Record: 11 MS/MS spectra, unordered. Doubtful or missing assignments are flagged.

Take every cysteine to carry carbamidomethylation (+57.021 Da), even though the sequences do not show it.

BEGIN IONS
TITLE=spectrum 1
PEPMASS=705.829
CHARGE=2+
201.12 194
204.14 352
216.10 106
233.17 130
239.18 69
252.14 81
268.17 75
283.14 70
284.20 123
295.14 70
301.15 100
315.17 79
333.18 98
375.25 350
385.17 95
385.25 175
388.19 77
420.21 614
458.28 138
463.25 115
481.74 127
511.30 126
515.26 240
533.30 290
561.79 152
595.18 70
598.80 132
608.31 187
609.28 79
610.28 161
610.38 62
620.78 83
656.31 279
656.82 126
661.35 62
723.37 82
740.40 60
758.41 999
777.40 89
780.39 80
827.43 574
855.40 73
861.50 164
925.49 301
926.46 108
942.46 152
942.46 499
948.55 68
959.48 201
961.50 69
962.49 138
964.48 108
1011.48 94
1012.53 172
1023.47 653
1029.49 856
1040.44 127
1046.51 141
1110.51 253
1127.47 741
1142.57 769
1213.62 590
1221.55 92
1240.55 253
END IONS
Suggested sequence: AVLSDS(ph)PQLSEGK, 99%
Matched intensity: 49%
Backbone bonds with an ion: 9 of 12
Source protein: HAUS augmin-like complex subunit 6 (HAUS6, Q7Z4H7)
Observed mass: 1409.643 Da
Peak labels:
ion	m/z
int LS	201.12
y2	204.14
b3	284.20
y3-H2O	315.17
y3	333.18
y4	420.21
y10-H3PO4 2+	515.26
y5	533.30
y11 2+	620.78
y6	661.35
y7-H2O	740.40
y7	758.41
b8-H3PO4	780.39
y8-H3PO4	827.43
y9-H3PO4	942.46
y10-H3PO4	1029.49
y9	1040.44
y10	1127.47
y11-H3PO4	1142.57
y11	1240.55

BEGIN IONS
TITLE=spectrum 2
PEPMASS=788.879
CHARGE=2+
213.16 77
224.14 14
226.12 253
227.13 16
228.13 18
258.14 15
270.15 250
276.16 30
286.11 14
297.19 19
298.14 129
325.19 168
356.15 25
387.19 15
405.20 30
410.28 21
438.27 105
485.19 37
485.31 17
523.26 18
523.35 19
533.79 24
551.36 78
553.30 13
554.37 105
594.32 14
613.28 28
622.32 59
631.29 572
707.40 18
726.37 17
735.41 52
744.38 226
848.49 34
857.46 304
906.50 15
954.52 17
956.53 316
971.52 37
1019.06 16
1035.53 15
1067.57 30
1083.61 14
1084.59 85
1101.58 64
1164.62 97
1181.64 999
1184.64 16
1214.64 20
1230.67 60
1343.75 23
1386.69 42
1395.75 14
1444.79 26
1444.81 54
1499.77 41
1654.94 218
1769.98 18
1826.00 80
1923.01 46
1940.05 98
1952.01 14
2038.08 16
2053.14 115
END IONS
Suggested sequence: DS(ph)IPQVLLPEEEK, 99%
Matched intensity: 70%
Backbone bonds with an ion: 8 of 12
Source protein: Rho guanine nucleotide exchange factor 6 (ARHGEF6, Q15052)
Observed mass: 1575.743 Da
Peak labels:
ion	m/z
int VL	213.16
int PQ	226.12
int QV	228.13
y2-H2O	258.14
y2	276.16
b3-H3PO4	298.14
int PQV	325.19
int PEE	356.15
y3-H2O	387.19
y3	405.20
int IPQV	438.27
int PEEE	485.19
y9-H2O 2+	533.79
int PQVLL	551.36
y5-H2O	613.28
b6-H3PO4	622.32
y5	631.29
y6-H2O	726.37
b7-H3PO4	735.41
y6	744.38
b8-H3PO4	848.49
y7	857.46
y8	956.53
y9-NH3	1067.57
y9	1084.59
y10-NH3	1164.62
y10	1181.64

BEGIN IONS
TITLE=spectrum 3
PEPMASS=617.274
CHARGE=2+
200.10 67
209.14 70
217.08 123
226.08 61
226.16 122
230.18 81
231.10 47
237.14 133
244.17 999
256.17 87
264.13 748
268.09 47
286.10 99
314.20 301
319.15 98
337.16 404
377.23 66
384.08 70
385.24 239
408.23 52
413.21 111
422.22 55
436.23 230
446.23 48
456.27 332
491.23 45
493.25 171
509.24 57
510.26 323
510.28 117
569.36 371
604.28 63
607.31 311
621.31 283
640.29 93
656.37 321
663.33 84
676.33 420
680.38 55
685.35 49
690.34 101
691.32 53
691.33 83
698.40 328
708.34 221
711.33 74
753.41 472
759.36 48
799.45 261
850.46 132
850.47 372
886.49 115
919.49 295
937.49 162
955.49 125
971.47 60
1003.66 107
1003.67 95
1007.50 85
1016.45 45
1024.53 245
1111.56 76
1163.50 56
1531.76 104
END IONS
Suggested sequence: SES(ph)PPPLSDPK, 95%
Matched intensity: 34%
Backbone bonds with an ion: 6 of 10
Source protein: Bromodomain-containing protein 3 (BRD3, Q15059)
Observed mass: 1232.533 Da
Peak labels:
ion	m/z
b2	217.08
y2-H2O	226.16
y2	244.17
b3-H3PO4	286.10
b3	384.08
int PLSD	413.21
y4	446.23
y9 2+	509.24
int PPLSD	510.26
int PPPLSD	607.31
y6	656.37
b7-H3PO4	690.34
y7	753.41
y8	850.47
y9-H3PO4	919.49

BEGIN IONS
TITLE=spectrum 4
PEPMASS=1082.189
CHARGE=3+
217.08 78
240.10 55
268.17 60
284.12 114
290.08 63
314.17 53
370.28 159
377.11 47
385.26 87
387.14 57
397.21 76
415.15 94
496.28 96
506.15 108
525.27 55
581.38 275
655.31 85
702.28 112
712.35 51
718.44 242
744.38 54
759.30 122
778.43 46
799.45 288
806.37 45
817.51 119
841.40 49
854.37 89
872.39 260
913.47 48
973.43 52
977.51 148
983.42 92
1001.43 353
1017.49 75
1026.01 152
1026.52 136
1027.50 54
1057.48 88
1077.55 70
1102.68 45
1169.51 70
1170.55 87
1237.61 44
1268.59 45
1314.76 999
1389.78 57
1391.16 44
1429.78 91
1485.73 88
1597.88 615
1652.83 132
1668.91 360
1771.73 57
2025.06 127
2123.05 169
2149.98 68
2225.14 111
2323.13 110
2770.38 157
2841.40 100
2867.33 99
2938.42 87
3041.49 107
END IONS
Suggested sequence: S(ph)SSSQTLTQFDSNIAPADPDTAIVHPVPIR, 30%; else SSSS(ph)QTLTQFDSNIAPADPDTAIVHPVPIR, 15%; else SSSSQT(ph)LTQFDSNIAPADPDTAIVHPVPIR, 15%; else SS(ph)SSQTLTQFDSNIAPADPDTAIVHPVPIR, 10%
Observed mass: 3243.545 Da
Peak labels (first sequence):
ion	m/z
int PAD	284.12
y3	385.26
y5	581.38
y6	718.44
y15 2+	799.45
y7	817.51
y29 3+	1026.52
y10	1102.68
y12	1314.76
y13	1429.78
y15	1597.88
y16	1668.91

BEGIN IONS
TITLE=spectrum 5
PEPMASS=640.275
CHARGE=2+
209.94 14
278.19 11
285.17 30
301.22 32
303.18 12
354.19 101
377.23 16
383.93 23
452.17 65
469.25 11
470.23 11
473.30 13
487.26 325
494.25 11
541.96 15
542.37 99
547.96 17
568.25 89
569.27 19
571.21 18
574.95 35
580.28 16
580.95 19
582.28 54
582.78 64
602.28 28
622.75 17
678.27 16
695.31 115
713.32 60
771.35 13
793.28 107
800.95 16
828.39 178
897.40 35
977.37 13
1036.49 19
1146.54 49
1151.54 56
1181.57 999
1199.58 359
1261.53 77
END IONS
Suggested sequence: GARS(ph)PEDGPSAR, 90%
Matched intensity: 34%
Backbone bonds with an ion: 4 of 11
Source protein: Arf-GAP with SH3 domain, ANK repeat and PH domain-containing protein 3 (ASAP3, Q8TDY4)
Observed mass: 1278.535 Da
Peak labels:
ion	m/z
b3	285.17
b4-H3PO4	354.19
b4	452.17
y5-H2O	469.25
y5-NH3	470.23
y5	487.26
b6-H3PO4	580.28
y6	602.28
b6	678.27
b7-H3PO4	695.31
y7-H2O	713.32
b7	793.28
y8	828.39
y9-H3PO4	897.40
y9-H2O	977.37

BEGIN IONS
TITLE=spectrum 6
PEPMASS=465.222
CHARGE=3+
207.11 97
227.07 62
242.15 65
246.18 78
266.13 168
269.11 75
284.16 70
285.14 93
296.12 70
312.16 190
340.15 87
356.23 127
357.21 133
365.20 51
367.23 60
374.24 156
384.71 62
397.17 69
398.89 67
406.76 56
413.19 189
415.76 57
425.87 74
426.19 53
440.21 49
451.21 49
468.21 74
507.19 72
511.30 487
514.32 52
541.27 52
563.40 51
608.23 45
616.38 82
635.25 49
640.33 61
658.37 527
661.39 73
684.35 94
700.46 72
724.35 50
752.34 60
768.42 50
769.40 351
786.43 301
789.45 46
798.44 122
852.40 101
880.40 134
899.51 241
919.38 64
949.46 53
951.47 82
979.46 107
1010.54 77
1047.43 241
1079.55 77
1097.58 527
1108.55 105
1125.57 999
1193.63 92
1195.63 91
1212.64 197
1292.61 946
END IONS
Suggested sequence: T(ph)PSEIQFHQVK, 55%; else TPS(ph)EIQFHQVK, 45%
Source protein: Mitogen-activated protein kinase kinase kinase kinase 2 (MAP4K2, Q12851)
Observed mass: 1392.644 Da
Peak labels (first sequence):
ion	m/z
y2	246.18
y3-H2O	356.23
y3-NH3	357.21
int HQV	365.20
y3	374.24
int QFH	413.19
y4	511.30
b5	608.23
y5	658.37
y6-NH3	769.40
y6	786.43
y7	899.51
y8-H2O	1010.54
y9-H2O	1097.58
y10	1212.64

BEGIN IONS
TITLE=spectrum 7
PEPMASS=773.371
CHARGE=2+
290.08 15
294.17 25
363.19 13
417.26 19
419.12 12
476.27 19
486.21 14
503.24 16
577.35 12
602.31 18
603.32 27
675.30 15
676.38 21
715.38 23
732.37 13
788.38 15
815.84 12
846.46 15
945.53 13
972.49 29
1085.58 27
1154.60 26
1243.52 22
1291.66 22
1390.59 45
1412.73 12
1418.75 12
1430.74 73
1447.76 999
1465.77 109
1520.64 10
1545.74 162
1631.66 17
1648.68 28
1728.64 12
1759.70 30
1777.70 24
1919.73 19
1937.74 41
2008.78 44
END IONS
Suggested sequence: RHS(ph)IAIGEVPACR, 90%
Matched intensity: 20%
Backbone bonds with an ion: 6 of 12
Source protein: DEP domain-containing protein 1B (DEPDC1B, Q8WUY9)
Observed mass: 1544.727 Da
Peak labels:
ion	m/z
b2	294.17
b3-H3PO4	363.19
b4-H3PO4	476.27
y4-NH3	486.21
y4	503.24
y5	602.31
y7	788.38
b8-H3PO4	846.46
b9-H3PO4	945.53
y9	972.49
y10	1085.58
y11-H3PO4	1154.60
y12-H3PO4	1291.66
p	1545.74

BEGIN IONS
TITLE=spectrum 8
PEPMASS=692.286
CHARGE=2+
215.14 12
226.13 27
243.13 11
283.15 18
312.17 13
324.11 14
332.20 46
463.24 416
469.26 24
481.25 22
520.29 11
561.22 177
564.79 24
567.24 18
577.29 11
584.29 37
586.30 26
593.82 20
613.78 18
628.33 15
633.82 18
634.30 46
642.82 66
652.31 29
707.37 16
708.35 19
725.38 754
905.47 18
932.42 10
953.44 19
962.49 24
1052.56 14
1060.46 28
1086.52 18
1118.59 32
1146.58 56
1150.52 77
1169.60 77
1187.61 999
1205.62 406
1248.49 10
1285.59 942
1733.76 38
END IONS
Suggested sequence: S(ph)RGPT(ph)PPAMGPR, 90%
Matched intensity: 24%
Backbone bonds with an ion: 3 of 11
Source protein: MAP7 domain-containing protein 1 (MAP7D1, Q3KQU3)
Observed mass: 1382.557 Da
Peak labels:
ion	m/z
b2-H3PO4	226.13
b3-H3PO4	283.15
y3-NH3	312.17
b2	324.11
b5-H3PO4	561.22
y6	628.33
y7-NH3	708.35
y7	725.38
y9-H3PO4	905.47
y10-H3PO4	962.49
y10	1060.46
y11-H3PO4	1118.59

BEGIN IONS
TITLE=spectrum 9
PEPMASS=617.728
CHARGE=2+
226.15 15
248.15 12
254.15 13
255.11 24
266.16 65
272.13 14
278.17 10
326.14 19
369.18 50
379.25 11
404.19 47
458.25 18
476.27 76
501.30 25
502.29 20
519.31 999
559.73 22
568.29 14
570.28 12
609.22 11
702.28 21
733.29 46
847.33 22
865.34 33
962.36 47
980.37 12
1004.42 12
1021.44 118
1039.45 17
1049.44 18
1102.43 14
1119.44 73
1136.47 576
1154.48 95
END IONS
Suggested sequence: DRYNS(ph)DNDR, 99%
Matched intensity: 18%
Backbone bonds with an ion: 3 of 8
Source protein: RNA-binding protein 15 (RBM15, Q96T37)
Observed mass: 1233.441 Da
Peak labels:
ion	m/z
b2-NH3	255.11
b2	272.13
y3	404.19
p-NH3 2+	609.22
y6-H3PO4	702.28
b6-H3PO4	733.29
b7-H3PO4	847.33
y7-H3PO4	865.34
b8-H3PO4	962.36
y8-H3PO4	1021.44
y8	1119.44

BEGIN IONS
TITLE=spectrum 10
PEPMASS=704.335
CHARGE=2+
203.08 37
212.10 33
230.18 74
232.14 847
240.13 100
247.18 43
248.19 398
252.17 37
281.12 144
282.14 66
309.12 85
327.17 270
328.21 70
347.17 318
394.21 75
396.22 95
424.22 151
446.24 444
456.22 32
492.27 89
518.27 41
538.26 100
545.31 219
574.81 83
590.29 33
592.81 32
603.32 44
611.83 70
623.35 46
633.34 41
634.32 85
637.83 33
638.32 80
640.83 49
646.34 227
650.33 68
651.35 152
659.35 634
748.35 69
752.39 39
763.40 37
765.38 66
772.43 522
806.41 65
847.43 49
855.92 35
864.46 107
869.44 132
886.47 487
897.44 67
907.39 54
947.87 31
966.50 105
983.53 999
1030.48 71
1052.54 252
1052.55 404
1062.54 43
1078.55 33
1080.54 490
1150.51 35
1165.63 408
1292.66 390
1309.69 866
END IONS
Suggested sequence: SGIS(ph)PNLNVVDGR, 99%
Matched intensity: 59%
Backbone bonds with an ion: 8 of 12
Source protein: Spindle assembly abnormal protein 6 homolog (SASS6, Q6UVJ0)
Observed mass: 1406.655 Da
Peak labels:
ion	m/z
int PN	212.10
y2	232.14
b3-H2O	240.13
b4-H3PO4	327.17
y3	347.17
b5-H3PO4	424.22
y4	446.24
y9 2+	492.27
b6-H3PO4	538.26
y5	545.31
y12-H3PO4 2+	611.83
b7-H3PO4	651.35
y6	659.35
b8-H3PO4	765.38
y7	772.43
b9-H3PO4	864.46
y8-NH3	869.44
y8	886.47
y9-NH3	966.50
y9	983.53
y10-H3PO4	1052.55
b11-H3PO4	1078.55
y11-H3PO4	1165.63

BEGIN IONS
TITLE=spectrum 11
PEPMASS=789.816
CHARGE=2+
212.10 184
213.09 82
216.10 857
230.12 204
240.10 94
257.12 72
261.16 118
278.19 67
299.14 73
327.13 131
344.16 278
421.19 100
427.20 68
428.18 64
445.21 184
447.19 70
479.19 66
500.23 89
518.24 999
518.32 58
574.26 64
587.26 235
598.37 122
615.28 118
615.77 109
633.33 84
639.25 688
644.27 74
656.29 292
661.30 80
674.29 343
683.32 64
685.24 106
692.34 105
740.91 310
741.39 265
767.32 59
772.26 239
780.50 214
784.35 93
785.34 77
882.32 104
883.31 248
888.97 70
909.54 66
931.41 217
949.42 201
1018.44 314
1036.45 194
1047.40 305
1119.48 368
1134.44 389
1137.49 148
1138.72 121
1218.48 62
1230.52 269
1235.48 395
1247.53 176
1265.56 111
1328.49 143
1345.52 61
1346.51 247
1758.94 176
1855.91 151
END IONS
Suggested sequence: SQQTSFQSS(ph)PCNK, 99%
Matched intensity: 56%
Backbone bonds with an ion: 9 of 12
Source protein: Transcriptional repressor NF-X1 (NFX1, Q12986)
Observed mass: 1577.617 Da
Peak labels:
ion	m/z
int QT-H2O	212.10
b2	216.10
int QT	230.12
int QQ	257.12
y2	261.16
b3-NH3	327.13
b3	344.16
y3	421.19
b4-H2O	427.20
b4-NH3	428.18
b4	445.21
y4-H2O	500.23
y4	518.24
y5-H3PO4	587.26
b6-H2O	661.30
y6-H3PO4	674.29
y5	685.24
y6	772.26
y7-H2O	882.32
y7-NH3	883.31
y8-H3PO4	949.42
y9-H3PO4	1036.45
y8	1047.40
y9	1134.44
y10-H3PO4	1137.49
y10	1235.48
y11-H3PO4	1265.56
y11-H2O	1345.52
y11-NH3	1346.51

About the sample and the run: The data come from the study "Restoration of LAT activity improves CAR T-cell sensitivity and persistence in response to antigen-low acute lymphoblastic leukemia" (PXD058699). The sample was taken from Homo sapiens. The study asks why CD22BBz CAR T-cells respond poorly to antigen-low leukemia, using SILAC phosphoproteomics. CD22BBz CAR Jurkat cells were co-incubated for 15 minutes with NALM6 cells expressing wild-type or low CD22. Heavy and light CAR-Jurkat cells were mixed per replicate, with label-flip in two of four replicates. The peptides come from proteins digested with trypsin. MS used: Q Exactive HF-X. Charge deconvolution was applied to those fragments whose charge was readable.